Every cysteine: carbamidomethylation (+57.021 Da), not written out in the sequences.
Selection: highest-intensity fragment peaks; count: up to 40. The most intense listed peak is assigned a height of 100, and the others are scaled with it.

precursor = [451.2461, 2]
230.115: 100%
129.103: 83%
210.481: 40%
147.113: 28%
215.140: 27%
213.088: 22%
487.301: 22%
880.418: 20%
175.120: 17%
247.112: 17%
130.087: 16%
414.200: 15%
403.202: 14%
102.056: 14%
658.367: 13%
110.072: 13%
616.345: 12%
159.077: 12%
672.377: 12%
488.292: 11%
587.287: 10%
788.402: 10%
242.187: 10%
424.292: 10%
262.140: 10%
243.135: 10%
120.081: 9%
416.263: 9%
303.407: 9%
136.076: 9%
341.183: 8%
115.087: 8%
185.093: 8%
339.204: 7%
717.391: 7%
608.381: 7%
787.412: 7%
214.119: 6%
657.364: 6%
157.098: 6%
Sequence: IKVM(+15.99)PSPN
ID confidence: almost certain, 99%
Chemical formula: C39H68N10O12S | Precursor error: +4.2 ppm | Share of listed intensity explained: 29% | Bonds covered: 4 of 7 | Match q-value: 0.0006 | Measured neutral mass: 900.478 Da | Order not fixed by the main ion series: V3-M4, P5-S6, P7-N8
Fragment assignments: 213.088 -> y2-NH3, 230.115 -> y2, 242.187 -> b2, 414.200 -> y4, 424.292 -> b4-CH4SO, 488.292 -> b4, 608.381 -> b6-CH4SO, 672.377 -> b6, 788.402 -> y7

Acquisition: Source organism: Drosophila melanogaster. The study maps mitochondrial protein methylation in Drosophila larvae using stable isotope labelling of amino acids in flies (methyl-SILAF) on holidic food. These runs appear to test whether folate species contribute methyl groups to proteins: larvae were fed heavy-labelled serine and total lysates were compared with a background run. Enzyme: trypsin. The fragments were produced by HCD.